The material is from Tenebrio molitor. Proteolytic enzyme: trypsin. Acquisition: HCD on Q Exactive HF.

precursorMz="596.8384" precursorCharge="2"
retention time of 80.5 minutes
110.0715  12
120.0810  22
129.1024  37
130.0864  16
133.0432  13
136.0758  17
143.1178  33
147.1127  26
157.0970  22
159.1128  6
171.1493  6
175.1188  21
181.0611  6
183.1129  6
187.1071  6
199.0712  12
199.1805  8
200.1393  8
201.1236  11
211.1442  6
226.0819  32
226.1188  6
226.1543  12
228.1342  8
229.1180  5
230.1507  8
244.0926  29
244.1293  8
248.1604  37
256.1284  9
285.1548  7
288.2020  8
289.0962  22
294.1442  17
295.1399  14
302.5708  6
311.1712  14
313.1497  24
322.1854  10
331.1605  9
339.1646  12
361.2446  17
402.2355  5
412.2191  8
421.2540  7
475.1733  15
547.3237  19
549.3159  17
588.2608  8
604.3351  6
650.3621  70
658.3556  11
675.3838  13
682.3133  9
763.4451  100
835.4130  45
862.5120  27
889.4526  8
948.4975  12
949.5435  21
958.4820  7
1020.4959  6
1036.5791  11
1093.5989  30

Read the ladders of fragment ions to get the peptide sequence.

Precursor at m/z 596.8384 and 2+, hence neutral mass 1191.662 Da.

Starting from water plus a proton (19.018), the y series reads from the C-terminus:
y1 175.1188: +156.1010 = R
y2 322.1854: +147.0666 = F
y3 421.2540: +99.0686 = V
y4 549.3159: +128.0619 = Q
y5 650.3621: +101.0462 = T
y6 763.4451: +113.0830 = L/I
y7 862.5120: +99.0669 = V
y8 949.5435: +87.0315 = S
y9 1036.5791: +87.0356 = S
y10 1093.5989: +57.0198 = G
Step from the last y ion to MH+: 99.07 = V

Start at 1.007 (a proton) and follow the b series from the N-terminus:
b? 157.0970: +156.0897 = a gap (could be R, or G + V, in either order)
b? 244.1293: +87.0323 = S
b? 331.1605: +87.0312 = S

It matches VGSSVITQVFR, which is 1191.661 Da by calculation. Caveat: nothing in these steps tells L from I.

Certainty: secure
Interpreted peaks:
763.4451 → y(6)
650.3621 → y(5)
129.1024 → a(2)
1093.5989 → y(10)
862.5120 → y(7)
313.1497 → b(4)-H2O
120.0810 → imm F
157.0970 → b(2)
175.1188 → y(1)
949.5435 → y(8)
549.3159 → y(4)
1036.5791 → y(9)
322.1854 → y(2)
331.1605 → b(4)
200.1393 → internal QV-CO
244.1293 → b(3)
412.2191 → b(5)-H2O
228.1342 → internal QV
421.2540 → y(3)
187.1071 → internal SV
226.1188 → b(3)-H2O
159.1128 → internal SV-CO